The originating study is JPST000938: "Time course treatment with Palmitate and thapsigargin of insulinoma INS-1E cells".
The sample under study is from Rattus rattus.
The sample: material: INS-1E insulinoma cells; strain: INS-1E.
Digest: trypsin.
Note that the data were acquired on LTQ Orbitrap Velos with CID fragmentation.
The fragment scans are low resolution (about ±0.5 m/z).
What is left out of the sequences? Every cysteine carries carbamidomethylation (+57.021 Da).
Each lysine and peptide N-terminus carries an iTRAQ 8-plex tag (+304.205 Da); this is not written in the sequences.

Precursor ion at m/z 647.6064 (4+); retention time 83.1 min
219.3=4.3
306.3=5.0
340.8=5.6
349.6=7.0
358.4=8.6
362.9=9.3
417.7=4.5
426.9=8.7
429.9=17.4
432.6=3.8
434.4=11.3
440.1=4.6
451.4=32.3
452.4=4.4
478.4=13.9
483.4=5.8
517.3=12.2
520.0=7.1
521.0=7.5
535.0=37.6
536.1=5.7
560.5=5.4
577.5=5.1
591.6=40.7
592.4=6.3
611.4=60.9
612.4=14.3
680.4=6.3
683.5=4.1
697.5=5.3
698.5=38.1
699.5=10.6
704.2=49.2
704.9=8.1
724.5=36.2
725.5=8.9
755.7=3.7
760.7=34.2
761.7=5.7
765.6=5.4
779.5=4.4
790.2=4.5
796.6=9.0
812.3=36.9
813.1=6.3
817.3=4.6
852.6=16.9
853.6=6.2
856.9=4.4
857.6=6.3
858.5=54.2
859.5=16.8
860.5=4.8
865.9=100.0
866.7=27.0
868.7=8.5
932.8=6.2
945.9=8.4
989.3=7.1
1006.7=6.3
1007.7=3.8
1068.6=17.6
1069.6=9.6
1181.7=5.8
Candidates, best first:
1. ETYCPLIVDNLLQLCK | 99%
PTMs: only the fixed ones; Error: -1.8 ppm; Cleavages seen: 12 of 15
Peak labels:
m/z 306.3: y2 2+
m/z 362.9: y3 2+
m/z 426.9: y4 2+
m/z 429.9: b4 2+
m/z 434.4: b1
m/z 451.4: y1
m/z 452.4: y1 isotope
m/z 478.4: b5 2+
m/z 483.4: y5 2+
m/z 517.3: b2-H2O
m/z 535.0: b6 2+
m/z 591.6: b7 2+
m/z 611.4: y2
m/z 612.4: y2 isotope
m/z 680.4: b3-H2O
m/z 698.5: b3 or b9 2+
m/z 704.2: y9 2+
m/z 724.5: y3
m/z 725.5: y3 isotope
m/z 755.7: b10 2+
m/z 760.7: y10 2+
m/z 812.3: b11 2+
m/z 852.6: y4
m/z 853.6: y4 isotope
m/z 858.5: b4
m/z 859.5: b4 isotope
m/z 865.9: y12 2+
m/z 868.7: b12 2+
m/z 932.8: b13 2+
m/z 945.9: y13 2+
m/z 989.3: b14 2+
m/z 1068.6: b6
m/z 1069.6: b6 isotope
m/z 1181.7: b7